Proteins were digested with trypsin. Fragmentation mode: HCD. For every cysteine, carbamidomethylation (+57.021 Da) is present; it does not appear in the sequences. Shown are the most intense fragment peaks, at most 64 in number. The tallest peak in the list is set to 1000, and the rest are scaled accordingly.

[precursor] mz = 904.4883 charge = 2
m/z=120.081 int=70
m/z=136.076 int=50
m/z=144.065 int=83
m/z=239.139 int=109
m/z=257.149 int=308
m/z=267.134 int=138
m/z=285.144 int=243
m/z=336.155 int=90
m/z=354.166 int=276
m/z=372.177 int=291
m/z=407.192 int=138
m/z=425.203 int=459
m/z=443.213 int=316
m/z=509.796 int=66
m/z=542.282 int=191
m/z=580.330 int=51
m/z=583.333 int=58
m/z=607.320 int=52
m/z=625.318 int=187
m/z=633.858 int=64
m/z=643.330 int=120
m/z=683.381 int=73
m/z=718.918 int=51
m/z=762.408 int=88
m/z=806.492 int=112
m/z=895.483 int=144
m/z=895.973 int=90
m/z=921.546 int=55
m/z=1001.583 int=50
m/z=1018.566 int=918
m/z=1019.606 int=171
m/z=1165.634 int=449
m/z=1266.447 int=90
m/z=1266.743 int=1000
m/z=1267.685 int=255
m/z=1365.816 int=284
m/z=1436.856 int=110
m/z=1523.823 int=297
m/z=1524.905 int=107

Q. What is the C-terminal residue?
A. The residue is lysine (K).

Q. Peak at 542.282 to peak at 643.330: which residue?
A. They sit 101.048 apart, and that matches threonine (T) (residue mass 101.048).

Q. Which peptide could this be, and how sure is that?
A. (+42.01)-ELSAVTFPDIIRNYK (confident)

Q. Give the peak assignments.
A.
- 120.081: imm F
- 136.076: imm Y
- 144.065: a1
- 257.149: a2
- 267.134: b2-H2O
- 285.144: b2
- 354.166: b3-H2O
- 372.177: b3
- 407.192: y3-NH3
- 425.203: b4-H2O
- 443.213: b4
- 509.796: y8^2
- 542.282: b5
- 625.318: b6-H2O
- 643.330: b6
- 683.381: y11^2
- 762.408: y13^2
- 806.492: y6
- 895.483: prec-H2O^2
- 895.973: prec-NH3^2
- 1018.566: y8
- 1165.634: y9
- 1523.823: y13